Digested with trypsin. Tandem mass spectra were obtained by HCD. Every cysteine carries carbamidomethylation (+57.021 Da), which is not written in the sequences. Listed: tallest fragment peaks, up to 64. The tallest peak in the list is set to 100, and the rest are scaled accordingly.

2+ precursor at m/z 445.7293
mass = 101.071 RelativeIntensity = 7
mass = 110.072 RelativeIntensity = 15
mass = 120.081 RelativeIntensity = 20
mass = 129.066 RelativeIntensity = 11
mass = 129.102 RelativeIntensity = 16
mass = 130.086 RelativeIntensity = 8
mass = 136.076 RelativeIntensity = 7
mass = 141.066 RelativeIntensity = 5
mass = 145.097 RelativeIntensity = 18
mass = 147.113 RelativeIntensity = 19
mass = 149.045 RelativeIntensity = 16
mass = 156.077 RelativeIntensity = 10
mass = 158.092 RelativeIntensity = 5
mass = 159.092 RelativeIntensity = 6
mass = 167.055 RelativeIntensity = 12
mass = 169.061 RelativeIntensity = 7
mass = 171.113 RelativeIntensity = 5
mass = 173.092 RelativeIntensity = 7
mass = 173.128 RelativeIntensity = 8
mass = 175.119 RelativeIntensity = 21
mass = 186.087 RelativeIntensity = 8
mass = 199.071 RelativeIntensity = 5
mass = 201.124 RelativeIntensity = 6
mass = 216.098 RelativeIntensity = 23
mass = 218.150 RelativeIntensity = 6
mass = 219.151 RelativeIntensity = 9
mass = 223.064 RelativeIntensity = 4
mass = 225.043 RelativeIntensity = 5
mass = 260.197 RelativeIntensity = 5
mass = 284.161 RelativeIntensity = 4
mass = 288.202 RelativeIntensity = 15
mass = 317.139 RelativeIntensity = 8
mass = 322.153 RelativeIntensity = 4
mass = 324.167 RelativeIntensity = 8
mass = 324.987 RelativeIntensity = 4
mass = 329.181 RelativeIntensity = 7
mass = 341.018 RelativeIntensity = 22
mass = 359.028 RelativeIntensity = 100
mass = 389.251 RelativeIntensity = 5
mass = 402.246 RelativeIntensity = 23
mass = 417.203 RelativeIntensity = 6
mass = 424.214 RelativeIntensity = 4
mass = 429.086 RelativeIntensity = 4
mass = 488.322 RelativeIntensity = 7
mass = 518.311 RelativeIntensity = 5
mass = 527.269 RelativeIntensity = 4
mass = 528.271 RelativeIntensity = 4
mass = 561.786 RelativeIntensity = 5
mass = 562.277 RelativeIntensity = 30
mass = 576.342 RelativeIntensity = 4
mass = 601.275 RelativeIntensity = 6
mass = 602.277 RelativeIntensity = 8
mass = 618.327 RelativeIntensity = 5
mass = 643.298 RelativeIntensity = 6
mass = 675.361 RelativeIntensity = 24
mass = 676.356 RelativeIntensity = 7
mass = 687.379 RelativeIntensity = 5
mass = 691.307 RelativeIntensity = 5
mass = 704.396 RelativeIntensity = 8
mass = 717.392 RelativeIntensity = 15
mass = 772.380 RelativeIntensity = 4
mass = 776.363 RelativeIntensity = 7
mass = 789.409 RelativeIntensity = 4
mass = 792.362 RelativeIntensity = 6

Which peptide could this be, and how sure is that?
TNLCGAVR [0.99]

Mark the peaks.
[(158.092, "y1-NH3"), (175.119, "y1"), (199.071, "b2-NH3"), (216.098, "b2"), (329.181, "b3"), (402.246, "y4"), (562.277, "y5"), (675.361, "y6"), (772.380, "y7-NH3"), (789.409, "y7")]

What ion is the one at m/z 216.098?
The peak at m/z 216.098 belongs to b2, i.e. the first 2 residues (TN), charge 1+.

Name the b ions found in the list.
b2 and b3.

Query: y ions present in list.
y1, y4, y5, y6 and y7.

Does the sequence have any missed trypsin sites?
No missed cleavages.